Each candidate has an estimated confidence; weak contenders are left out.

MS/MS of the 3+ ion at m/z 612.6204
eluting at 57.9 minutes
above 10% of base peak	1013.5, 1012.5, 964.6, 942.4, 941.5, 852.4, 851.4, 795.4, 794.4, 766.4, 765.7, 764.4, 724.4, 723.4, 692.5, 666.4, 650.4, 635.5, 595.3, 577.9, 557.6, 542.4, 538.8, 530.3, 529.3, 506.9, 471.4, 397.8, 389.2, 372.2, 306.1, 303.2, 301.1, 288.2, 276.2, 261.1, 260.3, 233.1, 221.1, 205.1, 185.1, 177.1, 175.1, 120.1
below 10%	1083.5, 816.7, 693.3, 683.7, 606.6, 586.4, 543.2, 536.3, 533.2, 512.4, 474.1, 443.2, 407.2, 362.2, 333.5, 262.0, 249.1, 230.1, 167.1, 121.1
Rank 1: FGTFNDAAAFAGHPEQR
Match probability: 0.99
Share of listed intensity explained: 63%
Cleavages seen: 14 of 16
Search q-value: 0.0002
Stretches of unproven order: F1-G2, P14-E15
Explained peaks:
120.1	imm. F
529.3	y4
723.4	y6
692.5	y13^2+
794.4	y7
542.4	y10^2+
506.9	y9^2+
635.5	y12^2+
577.9	y11^2+
471.4	y8^2+
941.5	y8
205.1	b2
303.2	y2
666.4	y5
288.2	b3-18
175.1	y1
1012.5	y9
530.3	y4 isotope
306.1	b3
397.8	y7^2+
795.4	y7 isotope
724.4	y6 isotope
942.4	y8 isotope
177.1	a2
1013.5	y9 isotope
606.6	p-18^3+
816.7	y15^2+
512.4	y4-17
1083.5	y10

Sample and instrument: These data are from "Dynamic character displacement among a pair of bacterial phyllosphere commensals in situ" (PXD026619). Species in the dataset: Rhizobium sp. Leaf68 and Sphingomonas sp. Leaf257. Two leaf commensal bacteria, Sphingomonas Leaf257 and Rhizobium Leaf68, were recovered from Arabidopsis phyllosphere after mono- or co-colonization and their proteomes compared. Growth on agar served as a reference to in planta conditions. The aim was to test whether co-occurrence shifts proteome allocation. Protein cleavage by trypsin. Mass spectrometer Orbitrap Fusion, fragmentation HCD. Fragment m/z values are accurate only to about 0.5.